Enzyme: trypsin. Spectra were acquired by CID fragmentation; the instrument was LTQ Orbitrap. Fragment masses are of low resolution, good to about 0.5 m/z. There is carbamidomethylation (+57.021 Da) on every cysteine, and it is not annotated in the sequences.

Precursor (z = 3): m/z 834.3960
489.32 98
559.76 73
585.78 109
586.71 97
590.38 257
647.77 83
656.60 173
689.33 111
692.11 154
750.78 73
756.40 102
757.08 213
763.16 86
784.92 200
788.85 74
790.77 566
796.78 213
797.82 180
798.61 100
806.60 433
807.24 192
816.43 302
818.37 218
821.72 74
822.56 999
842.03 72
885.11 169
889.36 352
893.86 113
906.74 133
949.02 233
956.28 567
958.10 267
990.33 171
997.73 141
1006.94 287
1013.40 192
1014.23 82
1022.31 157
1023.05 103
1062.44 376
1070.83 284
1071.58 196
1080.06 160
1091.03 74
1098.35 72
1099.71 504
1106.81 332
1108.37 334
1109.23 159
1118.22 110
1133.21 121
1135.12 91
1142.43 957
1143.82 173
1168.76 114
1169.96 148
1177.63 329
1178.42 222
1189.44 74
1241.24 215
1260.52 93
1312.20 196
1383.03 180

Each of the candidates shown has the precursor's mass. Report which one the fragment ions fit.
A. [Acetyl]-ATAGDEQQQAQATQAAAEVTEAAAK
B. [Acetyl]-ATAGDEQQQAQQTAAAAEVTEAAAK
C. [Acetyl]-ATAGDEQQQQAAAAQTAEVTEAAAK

C. Match counts for b and y ions: 13 for A, 11 for B and 19 for C.

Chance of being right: 0.99
Ion assignments:
ion	m/z
y(5)	489.32
y(11) 2+	559.76
y(6)	590.38
b(13)-H2O 2+	647.77
b(13) 2+	656.60
y(7)	689.33
b(14) 2+	692.11
b(15) 2+	756.40
b(16) 2+	806.60
y(8)	818.37
y(9)	889.36
y(18) 2+	893.86
b(18) 2+	906.74
b(19) 2+	956.28
y(19) 2+	958.10
y(10)	990.33
b(20) 2+	1006.94
y(20) 2+	1022.31
b(21)-H2O 2+	1062.44
y(21) 2+	1080.06
b(22) 2+	1106.81
y(22) 2+	1108.37
b(23) 2+	1142.43
y(12)	1189.44
y(13)	1260.52